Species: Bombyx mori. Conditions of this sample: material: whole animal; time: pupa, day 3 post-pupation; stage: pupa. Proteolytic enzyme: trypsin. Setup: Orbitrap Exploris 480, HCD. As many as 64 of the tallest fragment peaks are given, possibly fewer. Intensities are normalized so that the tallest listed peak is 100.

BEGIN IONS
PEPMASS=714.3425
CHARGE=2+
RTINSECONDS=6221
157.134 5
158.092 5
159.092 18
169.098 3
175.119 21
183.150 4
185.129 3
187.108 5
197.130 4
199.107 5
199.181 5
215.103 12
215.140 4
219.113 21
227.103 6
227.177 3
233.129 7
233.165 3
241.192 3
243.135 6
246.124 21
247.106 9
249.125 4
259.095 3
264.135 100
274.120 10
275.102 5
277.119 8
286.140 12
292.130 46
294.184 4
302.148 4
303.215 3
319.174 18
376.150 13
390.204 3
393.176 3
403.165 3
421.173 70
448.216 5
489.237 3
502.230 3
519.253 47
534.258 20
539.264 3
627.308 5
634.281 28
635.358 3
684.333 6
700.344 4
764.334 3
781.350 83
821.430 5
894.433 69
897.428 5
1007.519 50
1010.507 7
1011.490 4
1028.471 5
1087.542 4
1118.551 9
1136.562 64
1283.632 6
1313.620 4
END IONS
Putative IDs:
1) [Carbamidomethyl]-SFELLFDAEGSR (confidence 0.80)
Labelled peaks:
y1-NH3 158.092
y1 175.119
int. LL-CO 199.181
int. EL-CO 215.140
int. LL 227.177
int. EL 243.135
int. FE-CO 249.125
a2 264.135
b2-H2O 274.120
int. FE 277.119
b2 292.130
y3-NH3 302.148
y3 319.174
int. FEL 390.204
a3 393.176
b3-H2O 403.165
b3 421.173
y4 448.216
y5-NH3 502.230
y5 519.253
b4 534.258
y6 634.281
y7 781.350
y8 894.433
y9 1007.519
y10-H2O 1118.551
y10 1136.562
y11 1283.632